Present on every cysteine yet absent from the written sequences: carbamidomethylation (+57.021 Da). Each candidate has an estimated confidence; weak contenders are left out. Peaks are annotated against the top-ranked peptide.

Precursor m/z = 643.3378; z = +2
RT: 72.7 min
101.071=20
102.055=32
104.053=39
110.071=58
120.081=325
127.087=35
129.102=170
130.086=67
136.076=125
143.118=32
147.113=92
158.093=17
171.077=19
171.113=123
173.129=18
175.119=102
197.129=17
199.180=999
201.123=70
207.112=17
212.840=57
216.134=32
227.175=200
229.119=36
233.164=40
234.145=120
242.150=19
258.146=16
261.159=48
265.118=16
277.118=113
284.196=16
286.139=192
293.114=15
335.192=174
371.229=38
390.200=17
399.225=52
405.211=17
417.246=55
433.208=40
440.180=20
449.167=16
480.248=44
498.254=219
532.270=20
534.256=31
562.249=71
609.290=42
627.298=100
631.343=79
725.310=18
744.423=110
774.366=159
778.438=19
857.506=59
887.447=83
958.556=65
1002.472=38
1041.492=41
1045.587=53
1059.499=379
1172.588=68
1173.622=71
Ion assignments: 102.055 imm(E), 120.081 imm(F), 129.102 y1-H2O, 130.086 y1-NH3, 136.076 imm(Y), 143.118 internal IG-CO, 147.113 y1, 171.113 internal IG, 199.180 a2, 201.123 internal DI-CO, 216.134 y2-H2O, 227.175 b2, 229.119 internal DI, 233.164 internal IF-CO, 234.145 y2, 261.159 internal IF, 265.118 internal YT, 277.118 internal FE, 284.196 b3, 286.139 internal IGD, 293.114 internal EY, 335.192 y3, 371.229 a4, 390.200 internal IFE, 399.225 b4, 433.208 internal GDIF, 440.180 internal FEY, 480.248 y4-H2O, 498.254 y4, 609.290 y5-H2O, 627.298 y5, 774.366 y6, 887.447 y7, 1002.472 y8, 1041.492 y9-H2O, 1059.499 y9, 1172.588 y10
Candidate: IIGDIFEYTSK
P(correct): 99%
Also possible: none close
PTMs: none | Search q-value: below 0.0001 | From protein: methylmalonyl-CoA mutase (DPMN_058799, A0A9D4C2V9) | Position in protein: 249-259 | Order taken from the database: none

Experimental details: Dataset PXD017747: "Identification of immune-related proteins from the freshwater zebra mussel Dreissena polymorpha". Source species: Dreissena polymorpha. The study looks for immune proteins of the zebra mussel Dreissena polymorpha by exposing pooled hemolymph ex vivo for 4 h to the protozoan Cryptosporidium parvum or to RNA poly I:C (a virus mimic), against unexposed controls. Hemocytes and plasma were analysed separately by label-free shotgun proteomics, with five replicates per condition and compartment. Protein cleavage by trypsin. Note that the instrument was Q Exactive HF.